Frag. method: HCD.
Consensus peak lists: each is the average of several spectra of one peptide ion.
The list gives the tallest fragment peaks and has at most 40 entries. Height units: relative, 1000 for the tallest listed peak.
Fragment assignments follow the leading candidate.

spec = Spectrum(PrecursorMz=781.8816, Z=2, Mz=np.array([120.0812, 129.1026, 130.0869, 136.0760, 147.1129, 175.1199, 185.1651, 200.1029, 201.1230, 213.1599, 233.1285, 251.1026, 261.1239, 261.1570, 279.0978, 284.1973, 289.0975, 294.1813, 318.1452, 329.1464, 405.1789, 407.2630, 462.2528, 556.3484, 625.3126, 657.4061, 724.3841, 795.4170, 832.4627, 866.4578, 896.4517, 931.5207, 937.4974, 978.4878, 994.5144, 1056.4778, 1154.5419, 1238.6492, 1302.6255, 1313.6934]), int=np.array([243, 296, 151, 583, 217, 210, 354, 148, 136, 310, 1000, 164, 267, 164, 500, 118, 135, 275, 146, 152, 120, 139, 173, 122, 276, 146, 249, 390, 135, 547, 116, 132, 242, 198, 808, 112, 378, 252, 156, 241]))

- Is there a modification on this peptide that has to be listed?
  Yes, the peptide carries oxidation on M7.

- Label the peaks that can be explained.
  147.1129 y1 +K; 294.1813 y2 +F; 407.2630 y3 +L; 896.4517 y7; 1302.6255 y11; 261.1239 b2 +PY; 318.1452 b3 +G; 405.1789 b4 +S; 129.1026 y1-H2O; 130.0869 y1-NH3; 832.4627 y7-CH4SO; 931.5207 y8-CH4SO; 978.4878 y8-NH3; 1238.6492 y11-CH4SO; 233.1285 a2; 120.0812 immonium F; 136.0760 immonium Y

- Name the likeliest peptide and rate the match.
  PYGSYVM[Oxidation]ENVLFK
Confidence in the match: confident, 99%
Close rivals: -